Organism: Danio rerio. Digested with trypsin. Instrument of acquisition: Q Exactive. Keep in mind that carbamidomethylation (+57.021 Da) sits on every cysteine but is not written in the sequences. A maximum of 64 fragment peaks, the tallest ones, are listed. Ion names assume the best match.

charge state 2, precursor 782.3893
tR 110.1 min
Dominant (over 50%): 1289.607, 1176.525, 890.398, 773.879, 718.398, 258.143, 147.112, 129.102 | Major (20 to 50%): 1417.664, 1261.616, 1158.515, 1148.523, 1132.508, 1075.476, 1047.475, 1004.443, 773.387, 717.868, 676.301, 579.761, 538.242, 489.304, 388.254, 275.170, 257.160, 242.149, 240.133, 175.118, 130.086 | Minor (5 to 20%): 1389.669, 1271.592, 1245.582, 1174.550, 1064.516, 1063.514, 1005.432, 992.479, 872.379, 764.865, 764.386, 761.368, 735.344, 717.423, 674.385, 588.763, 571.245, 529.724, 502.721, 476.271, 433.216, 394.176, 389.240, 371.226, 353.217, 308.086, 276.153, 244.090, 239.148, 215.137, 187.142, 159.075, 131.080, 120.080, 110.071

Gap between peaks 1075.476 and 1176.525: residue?
The spacing comes out at 101.049. That corresponds to threonine (T), residue mass 101.048.

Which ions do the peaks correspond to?
120.08 imm F
129.10 y1-H2O
130.09 y1-NH3
147.11 y1
187.14 TL-CO internal
215.14 TL internal
242.15 LQ internal
244.09 QD internal
257.16 y2-H2O
258.14 y2-NH3
275.17 y2
371.23 y3-NH3
388.25 y3
433.22 b3
489.30 y4
502.72 b8++
529.72 b9-NH3++
538.24 b9++
579.76 b10-H2O++
588.76 b10++
674.39 y6
676.30 b5
717.87 y12++
773.39 precursor-H2O++
773.88 precursor-NH3++
872.38 b7-H2O
890.40 b7
1004.44 b8
1047.48 a9
1075.48 b9
1148.52 a10
1158.52 b10-H2O
1176.53 b10
1261.62 a11
1271.59 b11-H2O
1289.61 b11
1389.67 a12
1417.66 b12

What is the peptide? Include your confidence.
EFRQDVDNATLQK (99%)

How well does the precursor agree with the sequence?
The computed m/z is 782.3917; the error is therefore -3.1 ppm.